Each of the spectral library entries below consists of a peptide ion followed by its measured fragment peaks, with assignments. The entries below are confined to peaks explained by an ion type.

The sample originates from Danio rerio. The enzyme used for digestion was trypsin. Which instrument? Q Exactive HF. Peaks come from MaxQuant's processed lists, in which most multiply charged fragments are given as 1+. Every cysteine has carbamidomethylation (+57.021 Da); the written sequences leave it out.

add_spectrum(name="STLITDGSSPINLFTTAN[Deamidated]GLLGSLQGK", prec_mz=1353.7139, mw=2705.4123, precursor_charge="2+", mz_array=[589.331,872.519,284.160,702.418,1845.038,1159.618,1407.736,1260.665,987.534,1058.580,1520.819,1634.859,445.277,204.135,332.193,242.151,516.300,532.305,670.342,1932.067,1141.607,415.255,438.272], intensity_array=[100,97,96,74,60,54,47,47,31,28,28,26,24,20,18,16,15,15,15,12,10,10,10], assignment=["y6","y9","b3-H2O","y7","y18","y12","y14","y13","y10","y11","y15","y16","y4","y2","y3","internal-LQ","b5","y5","b7-H2O","y19","y12-H2O","b4","internal-PINL"])
Posterior probability: 99%